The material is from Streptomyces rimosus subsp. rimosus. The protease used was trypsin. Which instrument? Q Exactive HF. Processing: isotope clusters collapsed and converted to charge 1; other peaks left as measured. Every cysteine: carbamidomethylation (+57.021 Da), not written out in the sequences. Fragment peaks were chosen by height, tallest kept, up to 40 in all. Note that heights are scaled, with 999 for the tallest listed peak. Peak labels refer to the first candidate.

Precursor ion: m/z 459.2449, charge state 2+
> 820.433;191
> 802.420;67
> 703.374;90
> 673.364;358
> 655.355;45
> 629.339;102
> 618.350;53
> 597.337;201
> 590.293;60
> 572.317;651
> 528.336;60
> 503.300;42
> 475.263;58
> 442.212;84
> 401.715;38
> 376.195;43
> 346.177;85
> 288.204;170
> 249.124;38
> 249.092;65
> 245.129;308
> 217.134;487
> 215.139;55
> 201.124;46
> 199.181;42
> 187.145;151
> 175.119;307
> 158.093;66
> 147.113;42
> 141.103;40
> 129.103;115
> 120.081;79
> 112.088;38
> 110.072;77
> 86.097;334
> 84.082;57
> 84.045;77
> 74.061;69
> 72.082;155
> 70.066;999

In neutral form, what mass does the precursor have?
Computed: 916.475 Da. Method: (m/z − 1.00728) × 2.

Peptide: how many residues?
The peptide has 8 residues.

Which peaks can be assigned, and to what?
| m/z | ion |
|---|---|
| 175.119 | y1 |
| 376.195 | y3 |
| 475.263 | y4 |
| 572.317 | y5 |
| 673.364 | y6 |
| 820.433 | y7 |
| 245.129 | b2 |
| 346.177 | b3 |
| 158.093 | y1-NH3 |
| 655.355 | y6-H2O |
| 802.420 | y7-H2O |
| 401.715 | y7-H2O^2 |
| 217.134 | a2 |
| 249.124 | int FT |
| 70.066 | imm. P |
| 72.082 | imm. V |
| 74.061 | imm. T |
| 112.088 | imm. R-NH3 |
| 120.081 | imm. F |

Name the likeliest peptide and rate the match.
PFTPVNSR
Confidence: 0.99

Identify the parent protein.
AIM24 family protein (SRIMR7_12395, A0ABY3YY26), residues 2 to 9.

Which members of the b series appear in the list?
b2 and b3.

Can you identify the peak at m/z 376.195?
The peak at m/z 376.195 is the ion y3, which here means the last 3 residues (NSR), charge 1+.

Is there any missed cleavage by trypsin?
No site was missed.